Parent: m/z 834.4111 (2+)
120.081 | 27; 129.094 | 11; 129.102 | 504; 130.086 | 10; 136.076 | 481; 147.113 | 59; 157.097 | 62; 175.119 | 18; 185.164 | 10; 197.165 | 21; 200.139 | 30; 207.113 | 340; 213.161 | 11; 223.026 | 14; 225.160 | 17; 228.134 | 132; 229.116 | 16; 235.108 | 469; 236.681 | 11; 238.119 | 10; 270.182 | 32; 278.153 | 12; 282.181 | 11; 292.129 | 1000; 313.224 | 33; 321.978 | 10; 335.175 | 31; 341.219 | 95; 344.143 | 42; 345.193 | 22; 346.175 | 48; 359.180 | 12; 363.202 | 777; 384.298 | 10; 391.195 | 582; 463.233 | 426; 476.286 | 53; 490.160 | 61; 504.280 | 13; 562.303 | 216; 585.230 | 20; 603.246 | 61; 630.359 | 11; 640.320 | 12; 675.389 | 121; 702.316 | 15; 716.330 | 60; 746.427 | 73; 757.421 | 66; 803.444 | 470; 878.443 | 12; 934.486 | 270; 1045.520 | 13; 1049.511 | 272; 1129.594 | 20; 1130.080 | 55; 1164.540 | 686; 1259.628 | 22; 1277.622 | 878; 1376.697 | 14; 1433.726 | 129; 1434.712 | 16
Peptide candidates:
#1 YAGVIDDMGALVAGGMK - 0.99
Modified residues: none
Formula: C72H118N18O23S2
Monoisotopic mass: 1666.8059 Da
Precursor error: +1.1 ppm
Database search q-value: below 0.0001
Precursor neutral mass: 1666.808 Da
Peaks accounted for:
- 147.113: y1+
- 278.153: y2+
- 335.175: y3+
- 463.233: y5+
- 562.303: y6+
- 675.389: y7+
- 746.427: y8+
- 803.444: y9+
- 934.486: y10+
- 1049.511: y11+
- 1164.540: y12+
- 1277.622: y13+
- 1376.697: y14+
- 235.108: b2+
- 292.129: b3+
- 391.195: b4+
- 504.280: b5+
- 129.102: y1-H2O+
- 130.086: y1-NH3+
- 716.330: b7-H2O+
- 207.113: a2+
- 363.202: a4+
- 476.286: a5+
- 157.097: int(GV)
- 185.164: int(VI-CO)
- 213.161: int(VI)
- 228.134: int(AGV)
- 270.182: int(GVI)
- 341.219: int(AGVI)
- 344.143: int(IDD)
- 136.076: imm(Y)

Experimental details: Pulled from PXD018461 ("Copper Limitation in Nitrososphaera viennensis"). The sample was sourced from Nitrososphaera viennensis EN76. The sample: strain: EN76; material: cells; treatment: copper limitation (TETA chelator); time: 13 days; extract: TRIzol protein extract. The proteins underwent trypsin digestion. Data acquired on Q Exactive Plus. The peak lists were processed by MaxQuant, which moves fragments of known charge to their 1+ m/z.